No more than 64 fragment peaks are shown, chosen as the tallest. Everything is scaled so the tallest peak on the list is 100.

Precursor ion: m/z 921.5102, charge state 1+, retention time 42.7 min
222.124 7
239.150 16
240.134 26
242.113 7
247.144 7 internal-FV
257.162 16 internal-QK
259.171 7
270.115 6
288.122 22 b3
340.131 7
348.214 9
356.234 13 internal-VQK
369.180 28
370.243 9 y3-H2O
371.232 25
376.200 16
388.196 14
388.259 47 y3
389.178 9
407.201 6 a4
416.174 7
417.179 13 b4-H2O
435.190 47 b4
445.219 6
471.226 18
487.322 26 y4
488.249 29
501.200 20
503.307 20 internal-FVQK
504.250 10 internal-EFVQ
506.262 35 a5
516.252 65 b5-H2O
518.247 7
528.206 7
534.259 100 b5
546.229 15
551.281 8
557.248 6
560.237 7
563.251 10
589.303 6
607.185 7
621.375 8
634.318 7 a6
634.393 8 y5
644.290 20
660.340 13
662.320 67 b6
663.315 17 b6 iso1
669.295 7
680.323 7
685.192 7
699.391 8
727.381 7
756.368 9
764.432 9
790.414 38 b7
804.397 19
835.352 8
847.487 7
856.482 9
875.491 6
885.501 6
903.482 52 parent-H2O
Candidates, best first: {"GTEFVQKL": "firm"}
Mods: none; Chemical formula: C42H68N10O13; Calculated monoisotopic mass: 920.4967 Da; Error: +6.7 ppm; Share of listed intensity explained: 56%; Protein match: Mitogen-activated protein kinase 13 (MAPK13, O15264); Residues: 243-250; Species: Homo sapiens; Neutral mass: 920.503 Da; Residues the ladder does not order: G1-E3

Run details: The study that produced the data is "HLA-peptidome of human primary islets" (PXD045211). Species of origin: Homo sapiens. Conditions of this sample: material: pancreatic islets; clinical group: non-diabetic donor; treatment: none (untreated); extract: HLA class I-bound peptides (W6/32 immunoprecipitation). No protease step here; the peptides were measured undigested. The mass spectrometer used for acquisition was timsTOF SCP.